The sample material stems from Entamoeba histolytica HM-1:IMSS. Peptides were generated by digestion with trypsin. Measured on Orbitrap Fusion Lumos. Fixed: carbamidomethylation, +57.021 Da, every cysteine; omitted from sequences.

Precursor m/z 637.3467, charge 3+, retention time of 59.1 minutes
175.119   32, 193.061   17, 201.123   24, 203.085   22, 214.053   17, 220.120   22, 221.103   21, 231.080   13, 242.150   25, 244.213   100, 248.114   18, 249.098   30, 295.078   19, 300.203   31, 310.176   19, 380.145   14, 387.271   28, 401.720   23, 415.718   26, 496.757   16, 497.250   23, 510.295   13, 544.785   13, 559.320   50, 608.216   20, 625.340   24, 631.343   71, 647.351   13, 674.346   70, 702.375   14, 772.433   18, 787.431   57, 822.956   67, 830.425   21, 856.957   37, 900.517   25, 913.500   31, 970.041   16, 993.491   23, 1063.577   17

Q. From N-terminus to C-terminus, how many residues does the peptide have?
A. Number of residues: 16.

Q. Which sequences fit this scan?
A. {"QHTNRPIYLLDGDIVR": 0.99}

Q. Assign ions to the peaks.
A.
y1 175.12
b2-H2O 248.11
b2-NH3 249.10
y3 387.27
b7-NH3++ 415.72
b8-H2O++ 496.76
b8-NH3++ 497.25
y5 559.32
p-H2O+++ 631.34
y6 674.35
y13++ 772.43
y7 787.43
y14++ 822.96
b7-NH3 830.43
y8 900.52
b8-NH3 993.49
y9 1063.58

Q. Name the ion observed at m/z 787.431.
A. The peak at m/z 787.431 belongs to y7, i.e. the last 7 residues (LDGDIVR), charge 1+.

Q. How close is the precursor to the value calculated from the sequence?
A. m/z (calc) = 637.3463; error = +0.7 ppm.

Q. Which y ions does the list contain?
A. y1, y3, y5, y6, y7, y8, y9, y13 and y14.

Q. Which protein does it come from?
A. adenylyl-sulfate kinase (EHI_179080, C4LUW9), residues 328 to 343.